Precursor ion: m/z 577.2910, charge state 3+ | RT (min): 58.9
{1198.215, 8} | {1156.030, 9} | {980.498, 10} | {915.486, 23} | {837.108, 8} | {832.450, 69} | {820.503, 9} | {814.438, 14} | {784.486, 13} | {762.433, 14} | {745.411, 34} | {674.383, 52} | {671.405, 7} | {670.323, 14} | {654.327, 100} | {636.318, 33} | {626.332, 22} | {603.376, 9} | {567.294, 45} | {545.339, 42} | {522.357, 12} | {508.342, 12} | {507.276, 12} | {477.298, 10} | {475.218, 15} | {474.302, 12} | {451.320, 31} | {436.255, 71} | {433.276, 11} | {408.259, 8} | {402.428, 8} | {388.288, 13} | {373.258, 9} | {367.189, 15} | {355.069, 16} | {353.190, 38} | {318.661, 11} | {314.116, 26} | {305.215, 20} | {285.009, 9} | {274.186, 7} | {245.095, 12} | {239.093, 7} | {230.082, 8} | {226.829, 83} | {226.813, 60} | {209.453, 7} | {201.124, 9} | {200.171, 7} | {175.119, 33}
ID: [TMTpro]-MMSPM[Oxidation]SAEATVVR
Est. probability: 0.99
Also possible: none found
PTMs: a TMTpro tag on the N-terminus and oxidation on M5; Matched intensity: 55%; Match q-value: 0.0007; Source protein: Lon protease (lon, Q6MH16); Residues: 278-290; Taxon: Bdellovibrio bacteriovorus; Precursor neutral mass: 1728.851 Da; Stretches of unproven order: P4-M5
Interpreted peaks:
175.119 → y1
274.186 → y2
373.258 → y3
474.302 → y4
545.339 → y5
674.383 → y6
745.411 → y7
832.450 → y8
436.255 → b1
567.294 → b2
654.327 → b3
814.438 → y8-H2O
915.486 → y9-CH4SO
636.318 → b3-H2O
408.259 → a1
626.332 → a3
201.124 → int TV
245.095 → int PM[Oxidation]
305.215 → tag ion

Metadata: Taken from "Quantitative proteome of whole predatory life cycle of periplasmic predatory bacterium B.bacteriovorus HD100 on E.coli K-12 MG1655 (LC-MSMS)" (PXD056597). Sample organism: Bdellovibrio bacteriovorus HD100. Sample details: strain: HD100 and K-12 MG1655; material: cell pellet; genotype: wild type; medium: Ca/HEPES buffer. Protease for the digest: trypsin. The mass spectrometer used for acquisition was Orbitrap Fusion Lumos.